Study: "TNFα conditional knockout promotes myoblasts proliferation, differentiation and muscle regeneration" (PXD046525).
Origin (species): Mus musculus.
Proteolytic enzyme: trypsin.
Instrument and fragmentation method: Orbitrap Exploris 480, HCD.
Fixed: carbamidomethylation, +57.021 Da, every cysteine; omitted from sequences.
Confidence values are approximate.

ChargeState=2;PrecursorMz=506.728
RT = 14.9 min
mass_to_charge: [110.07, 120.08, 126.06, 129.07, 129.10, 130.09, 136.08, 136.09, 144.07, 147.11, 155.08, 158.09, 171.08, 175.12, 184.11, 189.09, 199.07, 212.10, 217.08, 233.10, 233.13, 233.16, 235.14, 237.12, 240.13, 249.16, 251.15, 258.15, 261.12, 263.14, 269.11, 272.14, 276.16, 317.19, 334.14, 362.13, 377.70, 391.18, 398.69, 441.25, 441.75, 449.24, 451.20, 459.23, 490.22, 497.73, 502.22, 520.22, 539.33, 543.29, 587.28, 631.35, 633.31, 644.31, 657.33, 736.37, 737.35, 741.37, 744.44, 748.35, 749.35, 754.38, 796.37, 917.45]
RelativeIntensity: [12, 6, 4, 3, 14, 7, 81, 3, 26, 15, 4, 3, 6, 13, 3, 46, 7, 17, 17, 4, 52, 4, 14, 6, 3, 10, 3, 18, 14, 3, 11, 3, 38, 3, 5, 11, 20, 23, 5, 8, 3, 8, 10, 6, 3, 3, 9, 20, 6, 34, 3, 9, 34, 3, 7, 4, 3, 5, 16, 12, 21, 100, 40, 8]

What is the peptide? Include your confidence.
* DTYLEN(+0.98)EK	99%

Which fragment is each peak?
y1-H2O: 129.10
y1-NH3: 130.09
immonium Y: 136.08
y1: 147.11
a2: 189.09
b2-H2O: 199.07
b2: 217.08
y2-H2O: 258.15
y2: 276.16
b3-H2O: 362.13
y3: 391.18
y6++: 398.69
y4-H2O: 502.22
y4: 520.22
y5: 633.31
y6: 796.37

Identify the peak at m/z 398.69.
Ion: y6++. m/z: 398.69. Corresponds to the last 6 residues (YLENEK), charge 2+.

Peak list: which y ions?
y1, y2, y3, y4, y5 and y6.